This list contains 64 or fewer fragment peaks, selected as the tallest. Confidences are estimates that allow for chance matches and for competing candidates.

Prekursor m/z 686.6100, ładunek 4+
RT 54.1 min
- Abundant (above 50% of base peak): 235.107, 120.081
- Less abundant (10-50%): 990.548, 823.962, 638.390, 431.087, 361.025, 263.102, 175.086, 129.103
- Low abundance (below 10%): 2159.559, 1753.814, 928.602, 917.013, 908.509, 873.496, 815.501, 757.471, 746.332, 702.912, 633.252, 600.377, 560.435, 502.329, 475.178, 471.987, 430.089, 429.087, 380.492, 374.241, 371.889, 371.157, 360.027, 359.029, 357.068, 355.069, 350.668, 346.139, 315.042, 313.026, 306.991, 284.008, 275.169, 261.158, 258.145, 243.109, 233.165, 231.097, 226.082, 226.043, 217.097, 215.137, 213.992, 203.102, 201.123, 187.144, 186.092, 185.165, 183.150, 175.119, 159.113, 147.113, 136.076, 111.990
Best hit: DFTEGTLFSVNQEFSLIKNAKVQK (99%)
Elemental formula: C124H195N31O39 | Explained intensity: 64% | Bonds covered: 13 of 23 | Protein: Cullin-5 (CUL5, Q93034) | Position in protein: 659-682 | Precursor neutral mass: 2742.411 Da | Order not fixed by the main ion series: D1-F2, T3-L7, N11-Q12, F14-L16, K18-A20
Matched peaks: 120.081 = F immonium, 129.103 = y1-18, 147.113 = y1, 187.144 = int. TL-28, 201.123 = int. SL, 203.102 = int. TE-28, 215.137 = int. TL, 231.097 = int. TE, 233.165 = int. LF-28, 235.107 = a2, 243.109 = int. NQ, 258.145 = y2-17, 261.158 = int. LF, 263.102 = b2, 275.169 = y2, 346.139 = b3-18, 374.241 = y3, 475.178 = b4-18, 502.329 = y4, 633.252 = b6-18, 638.390 = y11^2, 702.912 = y12^2, 746.332 = b7-18, 815.501 = y7, 823.962 = y14^2, 873.496 = y15^2, 908.509 = y16-17^2, 917.013 = y16^2, 928.602 = y8, 990.548 = y17^2

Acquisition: Material from Homo sapiens was analysed. enzyme=trypsin. Fragmentation was done with HCD.